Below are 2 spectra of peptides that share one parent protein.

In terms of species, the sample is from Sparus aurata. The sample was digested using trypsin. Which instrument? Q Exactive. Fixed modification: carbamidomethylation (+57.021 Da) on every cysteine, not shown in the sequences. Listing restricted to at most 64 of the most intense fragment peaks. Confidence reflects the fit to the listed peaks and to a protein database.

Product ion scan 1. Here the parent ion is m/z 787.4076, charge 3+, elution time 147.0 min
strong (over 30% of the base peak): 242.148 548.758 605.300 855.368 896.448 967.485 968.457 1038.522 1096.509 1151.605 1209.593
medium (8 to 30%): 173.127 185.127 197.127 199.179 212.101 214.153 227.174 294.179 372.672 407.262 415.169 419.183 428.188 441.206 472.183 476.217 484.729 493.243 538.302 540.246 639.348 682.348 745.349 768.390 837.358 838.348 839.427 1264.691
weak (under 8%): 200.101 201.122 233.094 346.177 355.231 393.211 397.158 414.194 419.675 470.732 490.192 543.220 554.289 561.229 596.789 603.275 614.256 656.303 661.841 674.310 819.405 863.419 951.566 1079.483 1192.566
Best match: NYHPNTQIQILAAGAETMLFK
Probability: 99%
Alternatives: none found
Fragment ions: internal-LA (185.127); internal-IL-CO (199.179); internal-AAG (200.101); internal-PN (212.101); internal-QI-CO (214.153); internal-IL (227.174); internal-TM (233.094); internal-QI (242.148); y2 (294.179); internal-TML (346.177); internal-IQI (355.231); b3-H2O (397.158); y3 (407.262); b3 (415.169); b7-H2O++ (419.183); b7-NH3++ (419.675); b7++ (428.188); internal-PNTQ (441.206); b8-NH3++ (476.217); b8++ (484.729); internal-TMLF (493.243); y4 (538.302); b9-NH3++ (540.246); b9++ (548.758); internal-PNTQI (554.289); b10-NH3++ (596.789); b10++ (605.300); y5 (639.348); b11++ (661.841); internal-PNTQIQ (682.348); y6 (768.390); b7-H2O (837.358); b7-NH3 (838.348); y7 (839.427); b7 (855.368); y8 (896.448); y9 (967.485); b8 (968.457); y10 (1038.522); b9-NH3 (1079.483); b9 (1096.509); y11 (1151.605); b10-NH3 (1192.566); b10 (1209.593); y12 (1264.691)

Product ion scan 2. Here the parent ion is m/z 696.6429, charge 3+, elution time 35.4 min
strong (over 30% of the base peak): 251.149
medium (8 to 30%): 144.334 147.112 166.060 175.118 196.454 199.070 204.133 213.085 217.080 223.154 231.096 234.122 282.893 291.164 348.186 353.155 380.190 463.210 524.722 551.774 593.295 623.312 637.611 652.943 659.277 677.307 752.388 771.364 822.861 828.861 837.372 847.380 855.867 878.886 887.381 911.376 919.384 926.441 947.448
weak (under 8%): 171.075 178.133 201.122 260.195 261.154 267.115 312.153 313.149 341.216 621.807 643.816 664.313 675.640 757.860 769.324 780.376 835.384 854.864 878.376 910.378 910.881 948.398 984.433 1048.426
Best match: LHETAAM[Oxidation]AAQHSM[Oxidation]VDDGSGK
Probability: 99%
Alternatives: none found
Fragment ions: y1 (147.112); y2 (204.133); a2 (223.154); b2 (251.149); y3 (291.164); y4 (348.186); internal-QHS (353.155); b3 (380.190); y5 (463.210); y10++ (524.722); b6 (623.312); y7 (677.307); y17-CH4SO++ (822.861); y9-CH4SO (847.380); y17++ (854.864); y18-CH4SO++ (887.381); y18-H2O++ (910.378); y18-H2O++ M+1 (910.881); y9 (911.376); y18++ (919.384); y10-CH4SO (984.433); y10 (1048.426)

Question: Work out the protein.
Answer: Scinderin like a (scinla, A0A671V506).

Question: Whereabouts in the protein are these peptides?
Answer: NYHPNTQIQILAAGAETMLFK (313-333), LHETAAMAAQHSMVDDGSGK (370-389).

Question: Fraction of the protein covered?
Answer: 41 of 794 residues; coverage 5%.